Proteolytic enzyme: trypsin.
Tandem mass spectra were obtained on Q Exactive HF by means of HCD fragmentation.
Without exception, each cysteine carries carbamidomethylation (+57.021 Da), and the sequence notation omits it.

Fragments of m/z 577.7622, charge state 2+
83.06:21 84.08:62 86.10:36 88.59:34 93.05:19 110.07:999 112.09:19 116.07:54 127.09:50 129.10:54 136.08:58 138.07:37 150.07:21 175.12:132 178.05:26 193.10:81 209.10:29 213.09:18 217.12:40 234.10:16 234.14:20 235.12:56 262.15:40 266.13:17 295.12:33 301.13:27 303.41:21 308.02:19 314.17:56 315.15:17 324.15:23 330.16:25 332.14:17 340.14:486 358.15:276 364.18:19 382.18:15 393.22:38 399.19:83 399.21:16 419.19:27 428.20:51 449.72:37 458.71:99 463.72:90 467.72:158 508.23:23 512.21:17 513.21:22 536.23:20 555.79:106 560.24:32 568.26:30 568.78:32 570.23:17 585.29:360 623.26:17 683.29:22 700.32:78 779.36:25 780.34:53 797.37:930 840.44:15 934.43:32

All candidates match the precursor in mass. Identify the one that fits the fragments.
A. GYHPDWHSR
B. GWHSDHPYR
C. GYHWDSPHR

It is A, GYHPDWHSR.

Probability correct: 99%
What each peak is:
  175.12 y1
  262.15 y2
  399.21 y3
  585.29 y4
  700.32 y5
  797.37 y6
  399.19 y6++
  934.43 y7
  467.72 y7++
  358.15 b3
  570.23 b5
  382.18 y3-NH3
  568.26 y4-NH3
  683.29 y5-NH3
  779.36 y6-H2O
  780.34 y6-NH3
  458.71 y7-H2O++
  340.14 b3-H2O
  193.10 a2
  330.16 a3
  213.09 int(PD)
  235.12 int(HP)
  301.13 int(YH)
  324.15 int(WH)
  513.21 int(YHPD)
  536.23 int(HPDW)
  623.26 int(PDWHS)
  110.07 immonium H
  112.09 immonium R-NH3
  136.08 immonium Y